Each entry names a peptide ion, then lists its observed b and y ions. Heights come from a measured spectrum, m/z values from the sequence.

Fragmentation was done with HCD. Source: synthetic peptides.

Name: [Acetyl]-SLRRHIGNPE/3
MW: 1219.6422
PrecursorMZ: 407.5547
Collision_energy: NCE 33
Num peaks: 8
245.113 170 y2
278.172 10 b4++
346.701 80 b5++
403.243 30 b6++
431.754 130 b7++
488.775 999 b8++
489.765 180 y8++
555.336 30 b4

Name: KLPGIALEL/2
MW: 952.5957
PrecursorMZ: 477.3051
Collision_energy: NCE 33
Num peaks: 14
132.102 999 y1
242.186 153 b2
261.145 139 y2
290.694 55 b6++
347.237 28 b7++
374.229 28 y3
396.261 42 b4
411.758 28 b8++
445.266 14 y4
509.345 250 b5
580.382 694 b6
693.466 416 b7
712.424 166 y7
822.508 305 b8

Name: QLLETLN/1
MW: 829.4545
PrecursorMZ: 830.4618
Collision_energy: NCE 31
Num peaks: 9
133.061 190 y1
242.150 999 b2
246.145 230 y2
347.193 150 y3
355.234 909 b3
484.277 280 b4
585.324 270 b5
589.319 70 y5
698.408 70 b6

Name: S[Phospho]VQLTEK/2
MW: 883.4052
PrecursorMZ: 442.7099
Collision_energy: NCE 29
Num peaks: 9
147.113 220 y1
267.074 20 b2
276.155 130 y2
309.676 60 y5++
377.203 330 y3
395.133 30 b3
490.287 639 y4
618.346 999 y5
717.414 190 y6